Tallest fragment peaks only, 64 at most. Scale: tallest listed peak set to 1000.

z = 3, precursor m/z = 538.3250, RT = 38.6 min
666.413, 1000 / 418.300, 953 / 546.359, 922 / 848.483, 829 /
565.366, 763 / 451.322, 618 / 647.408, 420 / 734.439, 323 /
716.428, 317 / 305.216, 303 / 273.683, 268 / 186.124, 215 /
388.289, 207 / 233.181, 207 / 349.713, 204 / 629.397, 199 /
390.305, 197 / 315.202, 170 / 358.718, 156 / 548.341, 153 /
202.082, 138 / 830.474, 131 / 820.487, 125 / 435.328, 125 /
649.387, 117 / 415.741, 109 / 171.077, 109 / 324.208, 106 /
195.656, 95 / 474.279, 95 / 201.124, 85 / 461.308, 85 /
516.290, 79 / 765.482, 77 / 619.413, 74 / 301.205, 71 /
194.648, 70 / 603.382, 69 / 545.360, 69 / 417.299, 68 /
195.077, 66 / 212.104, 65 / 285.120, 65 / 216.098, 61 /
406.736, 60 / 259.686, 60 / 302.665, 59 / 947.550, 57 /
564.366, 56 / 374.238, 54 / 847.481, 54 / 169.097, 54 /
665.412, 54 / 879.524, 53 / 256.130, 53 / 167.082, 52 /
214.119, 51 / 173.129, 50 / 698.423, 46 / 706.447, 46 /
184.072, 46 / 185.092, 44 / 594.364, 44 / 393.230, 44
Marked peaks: 451.32: y1 +K[TMTpro] | 565.37: y2 +N | 666.41: y3 +T | 765.48: y4 +V | 879.52: y5 +N | 418.30: b1 +[TMTpro]-I | 546.36: b2 +Q | 647.41: b3 +T | 734.44: b4 +S | 848.48: b5 +N | 947.55: b6 +V | 548.34: y2-NH3 | 649.39: y3-NH3 | 374.24: y4-H2O(2+) | 629.40: b3-H2O | 716.43: b4-H2O | 830.47: b5-H2O | 390.31: a1 | 619.41: a3 | 706.45: a4 | 820.49: a5 | 173.13: int(VT-CO) | 184.07: int(SN-H2O) | 186.12: int(NV-CO) | 201.12: int(VT) | 202.08: int(SN) | 214.12: int(NV) | 216.10: int(TN) | 305.22: cleaved tag
Top candidate: [TMTpro]-IQTSNVTNK[TMTpro]
ID confidence: 0.99
Formula: C57[13C]14H123N15[15N]4O22; Calculated mass: 1611.9441 Da; Precursor error: +5.6 ppm; Intensity explained: 72%; Bond coverage: 8 of 8; From protein: RNA-binding protein Raly (Raly, Q64012); Protein's organism: Mus musculus; Neutral mass: 1611.953 Da; Residues the ladder does not order: none

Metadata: Organism of origin: Mus musculus. Recorded for this sample: material: whole brain. The proteins had been digested by trypsin. The measurements used Q Exactive HF-X as the mass spectrometer and HCD for fragmentation.